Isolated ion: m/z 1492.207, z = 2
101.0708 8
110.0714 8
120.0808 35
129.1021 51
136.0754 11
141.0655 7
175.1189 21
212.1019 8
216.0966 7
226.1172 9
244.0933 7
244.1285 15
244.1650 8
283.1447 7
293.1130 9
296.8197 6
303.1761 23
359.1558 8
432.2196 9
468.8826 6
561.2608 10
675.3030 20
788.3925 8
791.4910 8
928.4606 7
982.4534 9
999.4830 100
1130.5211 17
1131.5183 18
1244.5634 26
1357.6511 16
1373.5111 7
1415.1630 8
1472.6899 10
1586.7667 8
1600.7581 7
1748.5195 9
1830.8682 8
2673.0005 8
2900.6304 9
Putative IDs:
#1 NFNKEQQNAFYEILNMPNLNEEQR (fairly high, 90%)
Mods: none; Monoisotopic mass: 2982.3930 Da; Share of listed intensity explained: 63%; Protein's organism: Staphylococcus aureus; Stretches of unproven order: N1-I13, P17-N18
Identified fragments: 999.48 is y8; 120.08 is imm F; 1244.56 is y10; 303.18 is y2; 175.12 is y1; 675.30 is y5; 1131.52 is y9 isotope; 1130.52 is y9; 1357.65 is y11; 136.08 is imm Y; 561.26 is y4; 293.11 is int(YE); 432.22 is y3; 982.45 is y8-NH3; 101.07 is imm Q; 788.39 is y6; 212.10 is int(PN); 216.10 is int(NE-CO); 244.09 is int(NE)

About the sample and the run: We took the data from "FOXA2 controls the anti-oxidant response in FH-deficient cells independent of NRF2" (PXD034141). The analysed material came from Mus musculus. Sample conditions: strain: Fh1fl/fl cell line; material: cells; genotype: wild type (Fh1 floxed); time: 48 hours culture; extract: RIME immunoprecipitation, on-bead tryptic digest. The proteins were cleaved with trypsin. Tandem mass spectra were obtained on Q Exactive HF by means of HCD fragmentation.